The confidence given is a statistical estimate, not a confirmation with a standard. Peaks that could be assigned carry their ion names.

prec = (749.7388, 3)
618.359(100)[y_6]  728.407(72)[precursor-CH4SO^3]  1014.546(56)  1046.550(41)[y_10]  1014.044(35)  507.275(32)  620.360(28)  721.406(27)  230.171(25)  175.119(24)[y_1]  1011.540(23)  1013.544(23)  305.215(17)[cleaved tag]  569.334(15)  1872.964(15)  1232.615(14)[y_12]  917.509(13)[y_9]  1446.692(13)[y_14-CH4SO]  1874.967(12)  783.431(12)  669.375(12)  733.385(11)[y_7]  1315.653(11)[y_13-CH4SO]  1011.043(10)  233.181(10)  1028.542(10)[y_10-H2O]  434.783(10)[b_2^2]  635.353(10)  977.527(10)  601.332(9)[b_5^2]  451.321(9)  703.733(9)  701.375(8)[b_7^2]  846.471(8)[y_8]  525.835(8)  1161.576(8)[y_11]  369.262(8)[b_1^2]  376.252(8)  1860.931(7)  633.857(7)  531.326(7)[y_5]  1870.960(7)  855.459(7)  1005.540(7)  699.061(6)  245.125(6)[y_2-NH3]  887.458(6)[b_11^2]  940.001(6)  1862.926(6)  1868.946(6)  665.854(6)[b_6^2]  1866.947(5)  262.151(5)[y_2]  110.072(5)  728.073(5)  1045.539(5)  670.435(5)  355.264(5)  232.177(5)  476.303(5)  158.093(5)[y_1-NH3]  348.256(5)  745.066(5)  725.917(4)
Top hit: [TMTpro]-K[TMTpro]MM[Oxidation]ADEALDSGLVSR, probable / [TMTpro]-K[TMTpro]M[Oxidation]MADEALDSGLVSR, unlikely
Theoretical neutral mass: 2246.1896 Da | Mass error: +2.2 ppm | Matched intensity: 45% | Cleavages seen: 13 of 14 | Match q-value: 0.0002 | Protein match: Delta(3,5)-Delta(2,4)-dienoyl-CoA isomerase, mitochondrial (Ech1, O35459) | Residues: 230-244 | Taxon: Mus musculus | Precursor neutral mass: 2246.195 Da | Order taken from the database: L12-V13

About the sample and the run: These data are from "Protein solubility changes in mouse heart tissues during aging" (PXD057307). Source species: Mus musculus. The study examines how protein solubility changes in mouse heart tissue with aging, profiling soluble and insoluble protein fractions. Samples from different ages were labeled with 18-plex TMT, pooled and fractionated, so each run holds all conditions. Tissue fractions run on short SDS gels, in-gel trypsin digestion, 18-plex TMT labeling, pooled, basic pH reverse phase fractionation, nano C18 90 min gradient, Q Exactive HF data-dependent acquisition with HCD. Conditions of this sample: material: heart tissue; fraction: 40. The proteins had been digested by trypsin. The measurements used Q Exactive HF as the mass spectrometer and HCD for fragmentation.